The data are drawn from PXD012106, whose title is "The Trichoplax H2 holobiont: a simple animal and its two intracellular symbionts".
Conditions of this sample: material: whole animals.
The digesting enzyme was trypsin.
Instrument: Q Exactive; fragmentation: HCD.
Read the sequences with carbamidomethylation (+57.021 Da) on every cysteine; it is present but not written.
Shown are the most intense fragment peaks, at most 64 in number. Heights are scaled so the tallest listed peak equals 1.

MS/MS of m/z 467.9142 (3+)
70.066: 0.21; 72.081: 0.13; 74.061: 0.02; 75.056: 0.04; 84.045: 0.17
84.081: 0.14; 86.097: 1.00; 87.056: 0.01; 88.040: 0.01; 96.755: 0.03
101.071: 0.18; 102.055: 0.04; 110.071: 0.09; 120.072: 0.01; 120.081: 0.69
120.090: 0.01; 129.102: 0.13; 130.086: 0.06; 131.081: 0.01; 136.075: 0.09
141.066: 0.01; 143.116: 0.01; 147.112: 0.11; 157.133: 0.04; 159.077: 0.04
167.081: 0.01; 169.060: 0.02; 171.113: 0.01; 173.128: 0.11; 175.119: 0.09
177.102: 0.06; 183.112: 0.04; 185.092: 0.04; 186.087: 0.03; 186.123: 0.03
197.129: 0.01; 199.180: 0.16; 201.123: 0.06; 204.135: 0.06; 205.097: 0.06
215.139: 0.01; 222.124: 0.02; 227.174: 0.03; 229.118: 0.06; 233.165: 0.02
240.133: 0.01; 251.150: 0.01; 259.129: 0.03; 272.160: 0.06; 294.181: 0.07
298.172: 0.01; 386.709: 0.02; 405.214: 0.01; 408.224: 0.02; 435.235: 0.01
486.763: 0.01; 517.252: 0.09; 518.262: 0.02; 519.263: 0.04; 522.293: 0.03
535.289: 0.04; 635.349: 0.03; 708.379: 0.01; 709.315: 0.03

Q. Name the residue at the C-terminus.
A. Lysine, K.

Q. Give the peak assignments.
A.
Imm-P: 70.066
Imm-V: 72.081
y1^2+: 74.061
Imm-Q-NH3: 84.045
Imm-K-NH3: 84.081
Imm-L/I: 86.097
Imm-Q: 101.071
Imm-H: 110.071
Imm-F: 120.081
y1-H2O: 129.102
y1-NH3: 130.086
y1: 147.112
PS-H2O internal: 167.081
SI-CO internal: 173.128
a2: 177.102
SI-H2O internal: 183.112
PS internal: 185.092
GQ internal: 186.087
y2-H2O: 186.123
SI internal: 201.123
y2: 204.135
b2: 205.097
IH internal: 251.150
y7^2+: 386.709
y4: 408.224
PSIH internal: 435.235
y9^2+: 486.763
y5-NH3: 519.263
y10^2+: 535.289
y6: 635.349

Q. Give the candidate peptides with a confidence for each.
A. {"FGQPSIHVQGFGK": "99%"}

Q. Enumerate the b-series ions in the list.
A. b2.

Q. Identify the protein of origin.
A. RNA-binding protein 15B (TRIADDRAFT_56787, B3RWL0, Trichoplax adhaerens), residues 119 to 131.

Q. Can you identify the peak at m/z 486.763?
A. It is y9^2+ at m/z 486.763: the last 9 residues (SIHVQGFGK), charge 2+.